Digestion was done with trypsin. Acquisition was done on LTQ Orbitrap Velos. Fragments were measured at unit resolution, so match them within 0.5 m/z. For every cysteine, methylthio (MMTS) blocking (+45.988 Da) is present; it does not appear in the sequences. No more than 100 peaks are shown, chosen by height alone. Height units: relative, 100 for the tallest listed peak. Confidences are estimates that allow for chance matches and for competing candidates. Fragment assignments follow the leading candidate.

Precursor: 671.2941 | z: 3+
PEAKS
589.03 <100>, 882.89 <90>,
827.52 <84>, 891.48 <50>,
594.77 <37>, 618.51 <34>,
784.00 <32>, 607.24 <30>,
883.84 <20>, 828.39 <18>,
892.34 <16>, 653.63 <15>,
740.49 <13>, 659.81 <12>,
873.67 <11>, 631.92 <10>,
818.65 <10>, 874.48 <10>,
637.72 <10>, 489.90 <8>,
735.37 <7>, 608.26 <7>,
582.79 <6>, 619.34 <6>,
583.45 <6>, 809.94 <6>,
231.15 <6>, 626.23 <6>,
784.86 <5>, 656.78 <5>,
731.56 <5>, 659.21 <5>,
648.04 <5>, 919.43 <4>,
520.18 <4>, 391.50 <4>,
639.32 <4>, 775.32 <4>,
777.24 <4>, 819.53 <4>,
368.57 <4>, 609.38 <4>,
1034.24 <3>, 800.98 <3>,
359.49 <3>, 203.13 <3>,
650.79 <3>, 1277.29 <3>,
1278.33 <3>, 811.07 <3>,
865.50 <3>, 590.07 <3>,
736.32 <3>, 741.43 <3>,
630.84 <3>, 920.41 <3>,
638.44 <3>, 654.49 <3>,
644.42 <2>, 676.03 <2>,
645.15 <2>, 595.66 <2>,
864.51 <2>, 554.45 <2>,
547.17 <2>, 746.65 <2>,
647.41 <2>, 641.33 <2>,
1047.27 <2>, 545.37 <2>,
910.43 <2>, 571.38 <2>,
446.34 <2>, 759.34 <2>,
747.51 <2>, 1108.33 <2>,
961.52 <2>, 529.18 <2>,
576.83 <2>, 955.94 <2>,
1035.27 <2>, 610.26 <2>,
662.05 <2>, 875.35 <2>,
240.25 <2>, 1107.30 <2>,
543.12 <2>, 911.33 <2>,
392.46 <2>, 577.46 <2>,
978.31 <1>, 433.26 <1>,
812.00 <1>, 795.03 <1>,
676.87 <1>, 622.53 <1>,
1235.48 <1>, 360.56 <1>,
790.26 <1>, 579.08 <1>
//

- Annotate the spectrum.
  520.18: y4
607.24: y5 +S
735.37: y6 +K
864.51: y7 +E
489.90: y8++ +N
554.45: y9++ +E
618.51: y10++ +K
676.03: y11++ +D
740.49: y12++ +E
784.00: y13++ +S
827.52: y14++ +S
891.48: y15++ +Q
594.77: y15+++
637.72: y16+++ +E
231.15: b2 +TE
777.24: b7
639.32: b11++
919.43: b16++
818.65: y14-H2O++
203.13: a2
608.26: y5 M+1
736.32: y6 M+1

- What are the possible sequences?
  TEQSSEDKENEKSESER 99%

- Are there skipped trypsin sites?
  2, C-terminal to K8 and K12.